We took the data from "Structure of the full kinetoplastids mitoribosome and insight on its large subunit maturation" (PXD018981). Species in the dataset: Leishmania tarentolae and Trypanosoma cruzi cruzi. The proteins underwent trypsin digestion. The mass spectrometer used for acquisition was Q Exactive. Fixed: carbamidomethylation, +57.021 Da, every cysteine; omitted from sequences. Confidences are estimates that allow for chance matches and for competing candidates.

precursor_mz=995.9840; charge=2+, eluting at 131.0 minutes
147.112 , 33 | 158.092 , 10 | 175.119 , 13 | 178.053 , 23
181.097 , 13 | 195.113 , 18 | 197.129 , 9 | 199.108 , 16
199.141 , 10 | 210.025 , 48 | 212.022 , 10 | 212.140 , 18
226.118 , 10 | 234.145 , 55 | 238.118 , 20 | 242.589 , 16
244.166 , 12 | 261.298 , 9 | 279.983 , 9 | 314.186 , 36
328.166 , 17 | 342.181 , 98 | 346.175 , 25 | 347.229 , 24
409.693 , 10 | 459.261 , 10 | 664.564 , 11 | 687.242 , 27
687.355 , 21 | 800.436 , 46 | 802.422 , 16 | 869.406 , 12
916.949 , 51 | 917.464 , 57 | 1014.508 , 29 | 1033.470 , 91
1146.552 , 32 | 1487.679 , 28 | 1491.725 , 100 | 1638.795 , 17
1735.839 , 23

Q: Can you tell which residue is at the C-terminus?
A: Lysine, i.e. K.

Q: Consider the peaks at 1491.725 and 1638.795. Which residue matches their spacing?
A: The interval measures 147.070 and matches phenylalanine (F), residue mass 147.068.

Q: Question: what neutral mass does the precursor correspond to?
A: Computed: 1989.953 Da. Method: (m/z − 1.00728) × 2.

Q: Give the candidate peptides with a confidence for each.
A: GTPPFPTFIPSEEEDLSK
Estimated confidence: 99%

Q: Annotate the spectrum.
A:
147.112,y1
234.145,y2
238.118,b3-H2O
328.166,internal-FPT-H2O
342.181,internal-PPF
346.175,internal-FPT
347.229,y3
459.261,internal-PTFI
687.355,internal-PPFPTF
916.949,y16(2+)
1033.470,y9
1146.552,y10
1491.725,y13
1638.795,y14
1735.839,y15

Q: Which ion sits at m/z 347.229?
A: That's y3 at m/z 347.229, in other words the last 3 residues (LSK), charge 1+.

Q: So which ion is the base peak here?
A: That's y13 at m/z 1491.725, in other words the last 13 residues (PTFIPSEEEDLSK), charge 1+.